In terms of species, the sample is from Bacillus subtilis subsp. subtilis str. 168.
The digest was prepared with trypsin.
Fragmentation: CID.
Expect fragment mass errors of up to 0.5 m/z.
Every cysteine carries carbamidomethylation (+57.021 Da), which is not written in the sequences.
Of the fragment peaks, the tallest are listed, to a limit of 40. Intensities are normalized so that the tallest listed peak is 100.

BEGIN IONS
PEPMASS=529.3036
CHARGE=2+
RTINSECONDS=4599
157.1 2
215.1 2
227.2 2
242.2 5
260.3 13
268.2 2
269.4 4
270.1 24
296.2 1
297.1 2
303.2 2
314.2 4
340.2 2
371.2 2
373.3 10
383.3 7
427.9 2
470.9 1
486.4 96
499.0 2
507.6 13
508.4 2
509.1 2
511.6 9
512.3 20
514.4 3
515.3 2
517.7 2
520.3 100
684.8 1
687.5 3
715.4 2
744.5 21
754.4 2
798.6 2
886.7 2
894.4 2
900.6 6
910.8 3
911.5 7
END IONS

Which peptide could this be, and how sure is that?
[Carbamyl]-NGVGNSILIK [85%]

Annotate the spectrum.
{"y2-H2O": 242.2, "y2": 260.3, "b3-NH3": 297.1, "b3": 314.2, "y3": 373.3, "y4": 486.4, "parent-H2O²⁺": 520.3, "y6": 687.5, "y7": 744.5, "y9": 900.6, "b9": 911.5}

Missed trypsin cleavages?
It has none.

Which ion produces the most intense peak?
The ion parent-H2O²⁺ accounts for m/z 520.3: the whole peptide after loss of water.

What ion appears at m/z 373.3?
m/z 373.3 = y3; the last 3 residues (LIK), charge 1+.

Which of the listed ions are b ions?
b3 and b9.